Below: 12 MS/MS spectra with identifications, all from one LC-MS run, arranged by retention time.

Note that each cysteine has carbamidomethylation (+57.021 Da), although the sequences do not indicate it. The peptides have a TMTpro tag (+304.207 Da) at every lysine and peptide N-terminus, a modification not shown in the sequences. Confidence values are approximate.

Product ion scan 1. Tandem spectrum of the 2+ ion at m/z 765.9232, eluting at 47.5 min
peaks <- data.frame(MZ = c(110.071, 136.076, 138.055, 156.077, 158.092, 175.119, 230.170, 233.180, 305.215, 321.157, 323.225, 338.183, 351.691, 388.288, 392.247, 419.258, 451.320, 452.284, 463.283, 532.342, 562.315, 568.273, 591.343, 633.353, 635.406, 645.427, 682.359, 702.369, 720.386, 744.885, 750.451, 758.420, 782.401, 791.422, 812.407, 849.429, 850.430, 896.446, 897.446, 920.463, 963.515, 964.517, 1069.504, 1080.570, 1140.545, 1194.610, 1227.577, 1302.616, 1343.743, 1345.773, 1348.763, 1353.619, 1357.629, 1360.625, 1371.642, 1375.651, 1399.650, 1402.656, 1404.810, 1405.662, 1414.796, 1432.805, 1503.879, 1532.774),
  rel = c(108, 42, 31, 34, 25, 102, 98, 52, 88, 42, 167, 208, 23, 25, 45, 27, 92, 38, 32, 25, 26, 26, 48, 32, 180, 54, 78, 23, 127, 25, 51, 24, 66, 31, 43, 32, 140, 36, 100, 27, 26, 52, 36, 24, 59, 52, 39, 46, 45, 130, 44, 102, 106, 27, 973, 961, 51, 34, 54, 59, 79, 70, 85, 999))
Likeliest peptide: FNSENPSK 90%
Calculated monoisotopic mass: 1529.8335 Da
Precursor error: -1.1 ppm
Intensity explained: 8%
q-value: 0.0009
Peak labels:
| m/z | ion |
|---|---|
| 305.215 | tag ion |
| 451.320 | y1 |
| 452.284 | b1 |
| 635.406 | y3 |
| 782.401 | b4 |
| 896.446 | b5 |
Probably co-isolated: SAQEEITEYR/2 at m/z 765.39, with y1 175.119, y2 338.183, b2 463.283, y4 568.273, b3 591.343, b4 720.386, b5 849.429

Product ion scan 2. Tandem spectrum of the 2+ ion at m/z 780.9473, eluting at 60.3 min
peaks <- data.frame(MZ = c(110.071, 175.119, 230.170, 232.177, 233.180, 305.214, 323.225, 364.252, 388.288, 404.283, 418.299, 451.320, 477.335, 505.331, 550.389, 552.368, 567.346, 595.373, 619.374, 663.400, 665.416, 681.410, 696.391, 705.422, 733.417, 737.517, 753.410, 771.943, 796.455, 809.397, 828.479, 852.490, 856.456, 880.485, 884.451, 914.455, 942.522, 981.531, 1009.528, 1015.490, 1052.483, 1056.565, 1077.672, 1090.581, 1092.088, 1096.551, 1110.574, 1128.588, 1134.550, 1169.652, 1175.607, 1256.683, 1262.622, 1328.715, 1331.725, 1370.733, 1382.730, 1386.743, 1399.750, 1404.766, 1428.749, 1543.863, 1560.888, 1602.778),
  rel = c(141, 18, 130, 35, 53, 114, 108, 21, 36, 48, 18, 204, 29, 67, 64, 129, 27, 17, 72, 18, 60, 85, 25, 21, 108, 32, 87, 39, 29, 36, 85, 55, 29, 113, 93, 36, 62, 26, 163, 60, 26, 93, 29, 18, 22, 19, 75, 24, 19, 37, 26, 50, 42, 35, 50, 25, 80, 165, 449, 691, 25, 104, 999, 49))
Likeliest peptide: SINNFETK 99%
Calculated monoisotopic mass: 1559.8805 Da
Precursor error: -0.3 ppm
Intensity explained: 45%
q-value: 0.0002
Peak labels:
| m/z | ion |
|---|---|
| 305.214 | tag ion |
| 364.252 | a1 |
| 451.320 | y1 |
| 477.335 | a2 |
| 505.331 | b2 |
| 552.368 | y2 |
| 619.374 | b3 |
| 663.400 | y3-H2O |
| 681.410 | y3 |
| 705.422 | a4 |
| 733.417 | b4 |
| 771.943 | parent-H2O 2+ |
| 828.479 | y4 |
| 852.490 | a5 |
| 880.485 | b5 |
| 942.522 | y5 |
| 981.531 | a6 |
| 1009.528 | b6 |
| 1056.565 | y6 |
| 1110.574 | b7 |
| 1169.652 | y7 |
| 1560.888 | parent |

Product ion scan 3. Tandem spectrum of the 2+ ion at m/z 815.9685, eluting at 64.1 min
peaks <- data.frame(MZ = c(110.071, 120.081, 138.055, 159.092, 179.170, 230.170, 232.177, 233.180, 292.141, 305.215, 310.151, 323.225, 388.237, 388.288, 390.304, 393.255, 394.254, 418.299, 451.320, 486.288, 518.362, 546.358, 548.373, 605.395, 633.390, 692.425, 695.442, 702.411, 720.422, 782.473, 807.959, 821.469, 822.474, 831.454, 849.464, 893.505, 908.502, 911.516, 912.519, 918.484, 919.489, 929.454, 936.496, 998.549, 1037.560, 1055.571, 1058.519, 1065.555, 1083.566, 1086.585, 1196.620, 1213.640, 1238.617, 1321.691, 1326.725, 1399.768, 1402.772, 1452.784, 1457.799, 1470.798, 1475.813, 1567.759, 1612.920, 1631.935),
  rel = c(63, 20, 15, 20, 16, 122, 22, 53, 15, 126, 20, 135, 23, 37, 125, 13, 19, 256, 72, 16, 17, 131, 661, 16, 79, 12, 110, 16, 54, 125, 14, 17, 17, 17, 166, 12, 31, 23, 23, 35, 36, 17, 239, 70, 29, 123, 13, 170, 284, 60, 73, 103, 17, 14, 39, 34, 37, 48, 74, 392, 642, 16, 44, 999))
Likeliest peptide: IQSSESFPK 99%
Calculated monoisotopic mass: 1629.9223 Da
Precursor error: +0.1 ppm
Intensity explained: 51%
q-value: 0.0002
Peak labels:
| m/z | ion |
|---|---|
| 120.081 | F immonium |
| 305.215 | tag ion |
| 390.304 | a1 |
| 418.299 | b1 |
| 451.320 | y1 |
| 518.362 | a2 |
| 546.358 | b2 |
| 548.373 | y2 |
| 605.395 | a3 |
| 633.390 | b3 |
| 692.425 | a4 |
| 695.442 | y3 |
| 702.411 | b4-H2O |
| 720.422 | b4 |
| 782.473 | y4 |
| 821.469 | a5 |
| 822.474 | a5 isotope |
| 831.454 | b5-H2O |
| 849.464 | b5 |
| 893.505 | y5-H2O |
| 908.502 | a6 |
| 911.516 | y5 |
| 912.519 | y5 isotope |
| 918.484 | b6-H2O |
| 919.489 | b6-H2O isotope |
| 936.496 | b6 |
| 998.549 | y6 |
| 1055.571 | a7 |
| 1065.555 | b7-H2O |
| 1083.566 | b7 |
| 1196.620 | y8-NH3 |
| 1213.640 | y8 |

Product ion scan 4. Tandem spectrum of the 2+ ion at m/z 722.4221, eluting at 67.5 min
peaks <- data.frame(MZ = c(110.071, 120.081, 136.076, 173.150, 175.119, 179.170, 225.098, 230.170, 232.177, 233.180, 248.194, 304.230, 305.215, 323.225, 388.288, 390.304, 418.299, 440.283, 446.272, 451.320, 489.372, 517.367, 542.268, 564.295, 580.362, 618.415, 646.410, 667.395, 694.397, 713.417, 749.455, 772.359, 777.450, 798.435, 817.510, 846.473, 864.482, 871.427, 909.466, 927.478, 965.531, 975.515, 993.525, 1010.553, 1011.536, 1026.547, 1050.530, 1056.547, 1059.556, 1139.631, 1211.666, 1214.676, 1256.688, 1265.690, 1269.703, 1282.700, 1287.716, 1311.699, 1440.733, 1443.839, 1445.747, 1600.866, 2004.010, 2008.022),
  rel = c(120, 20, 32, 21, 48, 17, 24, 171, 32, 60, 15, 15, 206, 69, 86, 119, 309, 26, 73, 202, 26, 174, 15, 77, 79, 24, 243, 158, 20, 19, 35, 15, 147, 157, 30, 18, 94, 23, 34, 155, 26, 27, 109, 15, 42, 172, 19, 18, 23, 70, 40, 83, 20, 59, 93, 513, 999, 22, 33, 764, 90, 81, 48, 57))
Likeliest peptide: LVEMSEK 99%
Calculated monoisotopic mass: 1442.8300 Da
Precursor error: -0.2 ppm
Intensity explained: 50%
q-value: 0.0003
Peak labels:
| m/z | ion |
|---|---|
| 305.215 | tag ion |
| 390.304 | a1 |
| 418.299 | b1 |
| 451.320 | y1 |
| 489.372 | a2 |
| 517.367 | b2 |
| 580.362 | y2 |
| 618.415 | a3 |
| 646.410 | b3 |
| 667.395 | y3 |
| 713.417 | parent-H2O 2+ |
| 749.455 | a4 |
| 777.450 | b4 |
| 798.435 | y4 |
| 846.473 | b5-H2O |
| 864.482 | b5 |
| 909.466 | y5-H2O |
| 927.478 | y5 |
| 965.531 | a6 |
| 975.515 | b6-H2O |
| 993.525 | b6 |
| 1026.547 | y6 |
| 1443.839 | parent |

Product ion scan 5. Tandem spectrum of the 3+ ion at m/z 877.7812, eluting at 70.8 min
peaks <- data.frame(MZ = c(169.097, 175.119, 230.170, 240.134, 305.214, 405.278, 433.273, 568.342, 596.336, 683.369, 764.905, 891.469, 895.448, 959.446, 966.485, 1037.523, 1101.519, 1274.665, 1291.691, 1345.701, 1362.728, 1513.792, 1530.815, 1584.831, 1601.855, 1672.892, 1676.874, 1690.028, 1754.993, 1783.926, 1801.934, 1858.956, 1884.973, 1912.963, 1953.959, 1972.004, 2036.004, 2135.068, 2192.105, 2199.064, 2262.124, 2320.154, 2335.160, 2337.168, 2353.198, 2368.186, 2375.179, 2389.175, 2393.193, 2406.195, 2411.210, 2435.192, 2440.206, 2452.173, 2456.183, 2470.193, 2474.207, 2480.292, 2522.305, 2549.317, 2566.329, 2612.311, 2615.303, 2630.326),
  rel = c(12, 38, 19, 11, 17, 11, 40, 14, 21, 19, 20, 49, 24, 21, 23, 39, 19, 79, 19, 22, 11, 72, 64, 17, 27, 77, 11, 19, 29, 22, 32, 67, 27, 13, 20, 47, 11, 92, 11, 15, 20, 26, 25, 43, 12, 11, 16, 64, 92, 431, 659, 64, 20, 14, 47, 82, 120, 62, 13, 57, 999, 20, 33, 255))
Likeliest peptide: QYSM[Oxidation]EAAPAAPFRPSQGFLSR 99%
Calculated monoisotopic mass: 2630.3236 Da
Precursor error: -0.7 ppm
Intensity explained: 23%
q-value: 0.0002
Peak labels:
| m/z | ion |
|---|---|
| 175.119 | y1 |
| 305.214 | tag ion |
| 405.278 | a1 |
| 433.273 | b1 |
| 568.342 | a2 |
| 596.336 | b2 |
| 683.369 | b3 |
| 891.469 | y8 |
| 895.448 | b5-CH4SO |
| 959.446 | b5 |
| 966.485 | b6-CH4SO |
| 1037.523 | b7-CH4SO |
| 1101.519 | b7 |
| 1274.665 | y11-NH3 |
| 1291.691 | y11 |
| 1345.701 | y12-NH3 |
| 1362.728 | y12 |
| 1513.792 | y14-NH3 |
| 1530.815 | y14 |
| 1584.831 | y15-NH3 |
| 1601.855 | y15 |
| 1672.892 | y16 |
| 1676.874 | b13-CH4SO |
| 1783.926 | y17-H2O |
| 1801.934 | y17 |
| 1884.973 | y18-CH4SO |
| 1972.004 | y19-CH4SO |
| 2036.004 | y19 |
| 2135.068 | y20-CH4SO |
| 2199.064 | y20 |
| 2440.206 | b20-NH3 |

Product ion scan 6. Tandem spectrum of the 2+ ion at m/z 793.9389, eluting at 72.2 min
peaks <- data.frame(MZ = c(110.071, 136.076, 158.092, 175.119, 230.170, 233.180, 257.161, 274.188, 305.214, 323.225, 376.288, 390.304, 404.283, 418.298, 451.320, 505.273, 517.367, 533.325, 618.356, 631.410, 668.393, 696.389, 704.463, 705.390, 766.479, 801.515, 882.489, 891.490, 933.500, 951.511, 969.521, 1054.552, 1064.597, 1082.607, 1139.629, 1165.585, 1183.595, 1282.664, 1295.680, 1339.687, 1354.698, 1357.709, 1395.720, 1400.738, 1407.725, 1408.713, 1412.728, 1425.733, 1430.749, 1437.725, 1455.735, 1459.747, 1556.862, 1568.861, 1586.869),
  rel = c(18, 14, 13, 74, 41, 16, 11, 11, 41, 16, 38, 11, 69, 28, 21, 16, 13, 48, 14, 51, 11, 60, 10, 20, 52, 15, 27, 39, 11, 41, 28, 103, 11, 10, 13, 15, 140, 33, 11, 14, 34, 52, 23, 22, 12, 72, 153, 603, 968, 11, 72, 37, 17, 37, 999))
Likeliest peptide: VEYVSSLGSSVR 99%
Calculated monoisotopic mass: 1585.8636 Da
Precursor error: -0.2 ppm
Intensity explained: 43%
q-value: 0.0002
Peak labels:
| m/z | ion |
|---|---|
| 136.076 | Y immonium |
| 158.092 | y1-NH3 |
| 175.119 | y1 |
| 257.161 | y2-NH3 |
| 274.188 | y2 |
| 305.214 | tag ion |
| 376.288 | a1 |
| 404.283 | b1 |
| 505.273 | y5 |
| 533.325 | b2 |
| 618.356 | y6 |
| 668.393 | a3 |
| 696.389 | b3 |
| 705.390 | y7 |
| 882.489 | b5 |
| 891.490 | y9 |
| 951.511 | b6-H2O |
| 969.521 | b6 |
| 1054.552 | y10 |
| 1064.597 | b7-H2O |
| 1082.607 | b7 |
| 1139.629 | b8 |
| 1165.585 | y11-H2O |
| 1183.595 | y11 |
| 1295.680 | b10-H2O |
| 1586.869 | parent |

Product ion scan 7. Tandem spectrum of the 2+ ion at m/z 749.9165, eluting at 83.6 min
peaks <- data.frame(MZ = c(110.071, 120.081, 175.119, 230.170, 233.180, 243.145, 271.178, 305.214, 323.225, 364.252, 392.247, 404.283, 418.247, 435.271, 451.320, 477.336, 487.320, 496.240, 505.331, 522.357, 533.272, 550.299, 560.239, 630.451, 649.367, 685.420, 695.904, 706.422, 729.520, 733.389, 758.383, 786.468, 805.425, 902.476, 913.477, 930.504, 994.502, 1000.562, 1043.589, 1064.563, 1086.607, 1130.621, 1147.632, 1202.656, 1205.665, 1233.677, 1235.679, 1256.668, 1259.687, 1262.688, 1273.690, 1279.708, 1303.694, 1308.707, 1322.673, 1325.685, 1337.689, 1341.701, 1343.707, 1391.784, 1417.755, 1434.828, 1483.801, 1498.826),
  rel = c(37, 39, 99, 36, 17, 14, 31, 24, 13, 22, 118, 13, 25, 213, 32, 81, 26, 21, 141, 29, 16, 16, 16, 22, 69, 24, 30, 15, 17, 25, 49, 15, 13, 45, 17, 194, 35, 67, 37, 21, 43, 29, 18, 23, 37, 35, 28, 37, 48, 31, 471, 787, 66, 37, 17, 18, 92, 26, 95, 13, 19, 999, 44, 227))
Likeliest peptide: SIPM[Oxidation]TVDFIR 99%
Calculated monoisotopic mass: 1497.8186 Da
Precursor error: -0.1 ppm
Intensity explained: 32%
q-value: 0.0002
Peak labels:
| m/z | ion |
|---|---|
| 120.081 | F immonium |
| 175.119 | y1 |
| 271.178 | y2-NH3 |
| 305.214 | tag ion |
| 364.252 | a1 |
| 392.247 | b1 |
| 418.247 | y3-NH3 |
| 435.271 | y3 |
| 477.336 | a2 |
| 487.320 | b2-H2O |
| 505.331 | b2 |
| 533.272 | y4-NH3 |
| 550.299 | y4 |
| 649.367 | y5 |
| 685.420 | b4-CH4SO |
| 733.389 | y6-NH3 |
| 786.468 | b5-CH4SO |
| 930.504 | y8-CH4SO |
| 994.502 | y8 |
| 1000.562 | b7-CH4SO |
| 1043.589 | y9-CH4SO |
| 1064.563 | b7 |
| 1147.632 | b8-CH4SO |
| 1498.826 | parent |

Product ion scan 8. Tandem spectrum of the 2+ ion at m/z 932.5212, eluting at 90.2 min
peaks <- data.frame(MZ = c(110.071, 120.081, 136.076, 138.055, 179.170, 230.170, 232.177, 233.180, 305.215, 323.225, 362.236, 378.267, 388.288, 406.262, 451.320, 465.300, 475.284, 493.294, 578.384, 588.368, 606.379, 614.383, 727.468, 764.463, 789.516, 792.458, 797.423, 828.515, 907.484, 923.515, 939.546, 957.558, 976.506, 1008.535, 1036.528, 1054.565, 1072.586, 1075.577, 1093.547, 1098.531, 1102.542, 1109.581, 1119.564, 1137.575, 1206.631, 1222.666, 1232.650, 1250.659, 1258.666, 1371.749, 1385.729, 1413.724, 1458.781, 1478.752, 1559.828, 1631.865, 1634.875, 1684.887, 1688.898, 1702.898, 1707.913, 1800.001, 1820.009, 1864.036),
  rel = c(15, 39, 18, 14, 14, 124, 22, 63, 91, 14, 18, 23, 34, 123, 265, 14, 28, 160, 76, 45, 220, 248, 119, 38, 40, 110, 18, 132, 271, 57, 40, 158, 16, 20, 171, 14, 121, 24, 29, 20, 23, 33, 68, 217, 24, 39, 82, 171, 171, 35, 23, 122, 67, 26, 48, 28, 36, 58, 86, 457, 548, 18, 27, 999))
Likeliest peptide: TSIWDETLYK 99%
Calculated monoisotopic mass: 1863.0275 Da
Precursor error: +0.2 ppm
Intensity explained: 71%
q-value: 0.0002
Peak labels:
| m/z | ion |
|---|---|
| 136.076 | Y immonium |
| 305.215 | tag ion |
| 378.267 | a1 |
| 406.262 | b1 |
| 451.320 | y1 |
| 465.300 | a2 |
| 475.284 | b2-H2O |
| 493.294 | b2 |
| 578.384 | a3 |
| 588.368 | b3-H2O |
| 606.379 | b3 |
| 614.383 | y2 |
| 727.468 | y3 |
| 764.463 | a4 |
| 792.458 | b4 |
| 828.515 | y4 |
| 907.484 | b5 |
| 923.515 | parent-H2O 2+ |
| 939.546 | y5-H2O |
| 957.558 | y5 |
| 1008.535 | a6 |
| 1036.528 | b6 |
| 1072.586 | y6 |
| 1109.581 | a7 |
| 1119.564 | b7-H2O |
| 1137.575 | b7 |
| 1222.666 | a8 |
| 1232.650 | b8-H2O |
| 1250.659 | b8 |
| 1258.666 | y7 |
| 1371.749 | y8 |
| 1385.729 | a9 |
| 1413.724 | b9 |
| 1458.781 | y9 |
| 1864.036 | parent |

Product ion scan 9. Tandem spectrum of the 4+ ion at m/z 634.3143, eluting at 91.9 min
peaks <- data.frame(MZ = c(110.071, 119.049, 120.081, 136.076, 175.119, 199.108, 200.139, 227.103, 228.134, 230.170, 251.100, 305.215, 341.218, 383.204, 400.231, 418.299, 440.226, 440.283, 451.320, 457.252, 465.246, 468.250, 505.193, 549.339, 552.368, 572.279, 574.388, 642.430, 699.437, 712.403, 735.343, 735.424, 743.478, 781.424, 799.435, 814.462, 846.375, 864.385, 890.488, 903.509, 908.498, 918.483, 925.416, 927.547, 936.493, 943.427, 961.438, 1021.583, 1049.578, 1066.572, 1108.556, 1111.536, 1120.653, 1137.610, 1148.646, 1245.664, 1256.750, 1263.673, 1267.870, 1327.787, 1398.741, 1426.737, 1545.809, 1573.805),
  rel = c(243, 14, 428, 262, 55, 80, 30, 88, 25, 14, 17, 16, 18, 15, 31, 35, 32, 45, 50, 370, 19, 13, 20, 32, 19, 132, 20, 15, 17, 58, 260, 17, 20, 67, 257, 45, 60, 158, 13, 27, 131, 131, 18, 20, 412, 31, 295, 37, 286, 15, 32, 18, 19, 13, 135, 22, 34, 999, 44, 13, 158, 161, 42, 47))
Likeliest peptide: IMYSHLVDYFPEYDGPQR 99%
Calculated monoisotopic mass: 2533.2272 Da
Precursor error: +0.3 ppm
Intensity explained: 90%
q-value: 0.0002
Peak labels:
| m/z | ion |
|---|---|
| 110.071 | H immonium |
| 120.081 | F immonium |
| 136.076 | Y immonium |
| 175.119 | y1 |
| 199.108 | internal PE-CO |
| 227.103 | internal PE |
| 305.215 | tag ion |
| 383.204 | y3-NH3 |
| 400.231 | y3 |
| 418.299 | b1 |
| 440.226 | y4-NH3 |
| 457.252 | y4 |
| 465.246 | internal HLVD |
| 505.193 | internal PEYD |
| 549.339 | b2 |
| 572.279 | y5 |
| 712.403 | b3 |
| 735.343 | y6 |
| 781.424 | b4-H2O |
| 799.435 | b4 |
| 846.375 | y7-H2O |
| 864.385 | y7 |
| 908.498 | a5 |
| 918.483 | b5-H2O |
| 936.493 | b5 |
| 943.427 | y8-H2O |
| 961.438 | y8 |
| 1021.583 | a6 |
| 1049.578 | b6 |
| 1120.653 | a7 |
| 1148.646 | b7 |
| 1245.664 | b8-H2O |
| 1263.673 | b8 |
| 1398.741 | a9 |
| 1426.737 | b9 |
| 1545.809 | a10 |
| 1573.805 | b10 |

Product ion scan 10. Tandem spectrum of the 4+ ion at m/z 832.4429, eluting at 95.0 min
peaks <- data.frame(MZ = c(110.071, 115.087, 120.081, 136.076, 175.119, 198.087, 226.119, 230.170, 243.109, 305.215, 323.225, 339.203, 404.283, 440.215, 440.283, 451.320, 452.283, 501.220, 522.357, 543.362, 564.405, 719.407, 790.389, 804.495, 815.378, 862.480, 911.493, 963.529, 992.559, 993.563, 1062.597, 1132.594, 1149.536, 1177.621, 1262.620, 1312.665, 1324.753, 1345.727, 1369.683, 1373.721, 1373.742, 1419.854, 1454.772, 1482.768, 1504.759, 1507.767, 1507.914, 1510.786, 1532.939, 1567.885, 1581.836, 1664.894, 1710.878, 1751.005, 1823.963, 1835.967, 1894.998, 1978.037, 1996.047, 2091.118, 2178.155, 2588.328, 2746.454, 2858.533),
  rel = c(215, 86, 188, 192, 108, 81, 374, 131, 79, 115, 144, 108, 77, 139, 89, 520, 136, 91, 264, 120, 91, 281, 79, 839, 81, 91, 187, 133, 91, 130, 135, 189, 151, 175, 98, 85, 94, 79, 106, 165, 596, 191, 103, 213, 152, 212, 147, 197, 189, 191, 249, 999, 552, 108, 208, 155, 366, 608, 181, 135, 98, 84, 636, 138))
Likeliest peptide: QNPQLPQAFYPVEHPVDVTFGDILAAR 90%
Calculated monoisotopic mass: 3325.7420 Da
Precursor error: +0.1 ppm
Intensity explained: 17%
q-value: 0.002
Peak labels:
| m/z | ion |
|---|---|
| 110.071 | H immonium |
| 120.081 | F immonium |
| 136.076 | Y immonium |
| 175.119 | y1 |
| 305.215 | tag ion |
| 543.362 | y5 |
| 862.480 | y8 |
| 963.529 | y9 |
| 1062.597 | y10 |
| 1177.621 | y11 |
| 1373.742 | y13 |
| 1835.967 | y17 |

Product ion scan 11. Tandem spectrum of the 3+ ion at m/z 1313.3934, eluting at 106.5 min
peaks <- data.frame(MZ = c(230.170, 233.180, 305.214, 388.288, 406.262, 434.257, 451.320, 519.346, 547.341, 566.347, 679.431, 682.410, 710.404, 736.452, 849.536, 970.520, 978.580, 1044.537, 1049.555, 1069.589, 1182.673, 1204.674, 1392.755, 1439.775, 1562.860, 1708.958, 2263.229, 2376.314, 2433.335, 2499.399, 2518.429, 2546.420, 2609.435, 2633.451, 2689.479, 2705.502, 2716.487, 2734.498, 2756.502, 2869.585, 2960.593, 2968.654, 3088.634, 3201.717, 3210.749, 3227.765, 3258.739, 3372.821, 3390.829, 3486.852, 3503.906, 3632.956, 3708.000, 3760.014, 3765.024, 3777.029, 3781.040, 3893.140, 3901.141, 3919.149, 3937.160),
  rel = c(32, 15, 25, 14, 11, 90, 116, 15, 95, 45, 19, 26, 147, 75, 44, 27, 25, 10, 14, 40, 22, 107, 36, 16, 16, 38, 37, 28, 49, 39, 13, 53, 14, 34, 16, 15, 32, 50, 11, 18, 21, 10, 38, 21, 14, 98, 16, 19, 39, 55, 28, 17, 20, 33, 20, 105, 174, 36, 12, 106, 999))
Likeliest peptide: EIYPYVIQELRPTLNELGISTPEELGLDK 99%
Calculated monoisotopic mass: 3937.1585 Da
Precursor error: -0.0 ppm
Intensity explained: 43%
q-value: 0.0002
Peak labels:
| m/z | ion |
|---|---|
| 305.214 | tag ion |
| 406.262 | a1 |
| 434.257 | b1 |
| 451.320 | y1 |
| 519.346 | a2 |
| 547.341 | b2 |
| 566.347 | y2 |
| 679.431 | y3 |
| 682.410 | a3 |
| 710.404 | b3 |
| 736.452 | y4 |
| 849.536 | y5 |
| 970.520 | b5 |
| 978.580 | y6 |
| 1069.589 | b6 |
| 1182.673 | b7 |
| 1204.674 | y8 |
| 1392.755 | y10 |
| 1439.775 | b9 |
| 1562.860 | y12 |
| 1708.958 | b11 |
| 2263.229 | b16 |
| 2376.314 | b17 |
| 2433.335 | b18 |
| 2499.399 | y20 |
| 2518.429 | a19 |
| 2546.420 | b19 |
| 2633.451 | b20 |
| 2716.487 | b21-H2O |
| 2734.498 | b21 |
| 2756.502 | y22 |
| 2869.585 | y23 |
| 2960.593 | b23 |
| 2968.654 | y24 |
| 3210.749 | y26-H2O |
| 3372.821 | b27 |

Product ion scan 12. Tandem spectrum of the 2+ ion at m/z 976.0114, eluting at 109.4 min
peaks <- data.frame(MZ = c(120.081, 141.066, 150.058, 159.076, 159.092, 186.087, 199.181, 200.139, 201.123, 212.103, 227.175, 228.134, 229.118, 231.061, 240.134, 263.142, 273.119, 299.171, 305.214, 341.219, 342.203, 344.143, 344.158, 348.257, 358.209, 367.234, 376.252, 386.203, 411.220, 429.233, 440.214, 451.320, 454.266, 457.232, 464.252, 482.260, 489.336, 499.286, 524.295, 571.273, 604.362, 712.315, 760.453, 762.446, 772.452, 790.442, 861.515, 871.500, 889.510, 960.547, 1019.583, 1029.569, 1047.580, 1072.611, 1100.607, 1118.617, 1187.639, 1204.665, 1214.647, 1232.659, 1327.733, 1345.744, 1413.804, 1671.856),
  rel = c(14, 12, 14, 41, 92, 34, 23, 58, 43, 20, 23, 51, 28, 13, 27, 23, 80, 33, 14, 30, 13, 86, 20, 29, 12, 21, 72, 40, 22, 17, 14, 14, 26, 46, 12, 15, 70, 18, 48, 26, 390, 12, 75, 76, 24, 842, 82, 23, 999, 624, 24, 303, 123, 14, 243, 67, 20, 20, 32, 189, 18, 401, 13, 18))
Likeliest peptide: ALDWVASANLLDDIM 99%
Calculated monoisotopic mass: 1950.0093 Da
Precursor error: -0.5 ppm
Intensity explained: 92%
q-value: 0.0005
Peak labels:
| m/z | ion |
|---|---|
| 141.066 | internal AS-H2O |
| 150.058 | y1 |
| 159.076 | internal AS |
| 159.092 | W immonium |
| 186.087 | internal AN |
| 199.181 | internal LL-CO |
| 200.139 | internal NL-CO |
| 201.123 | internal LD-CO |
| 227.175 | internal LL |
| 228.134 | internal NL |
| 229.118 | internal LD |
| 231.061 | internal DD |
| 263.142 | y2 |
| 273.119 | internal SAN |
| 299.171 | internal ANL |
| 305.214 | tag ion |
| 341.219 | internal NLL |
| 342.203 | internal LLD |
| 344.143 | internal LDD |
| 344.158 | internal ASAN |
| 348.257 | a1 |
| 376.252 | b1 |
| 386.203 | internal SANL |
| 457.232 | internal LLDD |
| 489.336 | b2 |
| 604.362 | b3 |
| 762.446 | a4 |
| 790.442 | b4 |
| 861.515 | a5 |
| 871.500 | b5-H2O |
| 889.510 | b5 |
| 960.547 | b6 |
| 1019.583 | a7 |
| 1029.569 | b7-H2O |
| 1047.580 | b7 |
| 1100.607 | b8-H2O |
| 1118.617 | b8 |
| 1204.665 | a9 |
| 1214.647 | b9-H2O |
| 1232.659 | b9 |
| 1327.733 | b10-H2O |
| 1345.744 | b10 |
| 1671.856 | b13-NH3 |

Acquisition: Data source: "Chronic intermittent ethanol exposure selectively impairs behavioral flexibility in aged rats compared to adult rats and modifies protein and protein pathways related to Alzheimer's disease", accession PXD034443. The biological material was derived from Rattus norvegicus. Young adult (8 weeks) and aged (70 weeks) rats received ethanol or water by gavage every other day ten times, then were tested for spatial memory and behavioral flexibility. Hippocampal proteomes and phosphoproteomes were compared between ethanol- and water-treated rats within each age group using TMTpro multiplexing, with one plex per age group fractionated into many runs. For digestion, trypsin was used. The mass spectrometer used for acquisition was Q Exactive HF.